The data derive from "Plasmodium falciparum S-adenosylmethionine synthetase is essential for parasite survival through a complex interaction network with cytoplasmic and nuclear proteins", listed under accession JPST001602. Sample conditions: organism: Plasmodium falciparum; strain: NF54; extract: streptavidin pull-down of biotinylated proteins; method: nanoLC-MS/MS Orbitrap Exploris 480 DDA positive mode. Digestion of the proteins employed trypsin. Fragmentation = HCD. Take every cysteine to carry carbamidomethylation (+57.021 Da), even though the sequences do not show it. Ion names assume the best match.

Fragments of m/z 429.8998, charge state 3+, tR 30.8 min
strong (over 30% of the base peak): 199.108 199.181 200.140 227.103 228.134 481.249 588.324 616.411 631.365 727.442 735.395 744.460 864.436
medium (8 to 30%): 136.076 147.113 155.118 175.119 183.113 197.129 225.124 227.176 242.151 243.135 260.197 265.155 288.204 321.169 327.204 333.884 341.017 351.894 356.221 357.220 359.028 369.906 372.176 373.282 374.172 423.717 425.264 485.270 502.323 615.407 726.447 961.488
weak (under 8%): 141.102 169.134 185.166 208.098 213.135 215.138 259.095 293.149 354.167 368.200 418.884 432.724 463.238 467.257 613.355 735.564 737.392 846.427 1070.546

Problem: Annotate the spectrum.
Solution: 136.076 (immonium Y) | 169.134 (int. VP-CO) | 175.119 (y1) | 197.129 (int. VP) | 199.108 (int. PE-CO) | 200.140 (a2) | 213.135 (y3^2) | 227.103 (int. PE) | 228.134 (b2) | 288.204 (y2) | 321.169 (y7^3) | 327.204 (b3) | 368.200 (y5^2) | 374.172 (int. PEF) | 423.717 (y6-H2O^2) | 425.264 (y3) | 432.724 (y6^2) | 481.249 (y7^2) | 588.324 (y4) | 735.395 (y5) | 846.427 (y6-H2O) | 864.436 (y6) | 961.488 (y7)

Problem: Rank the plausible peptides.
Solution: NLVPEFYHLR
Estimated confidence: very strong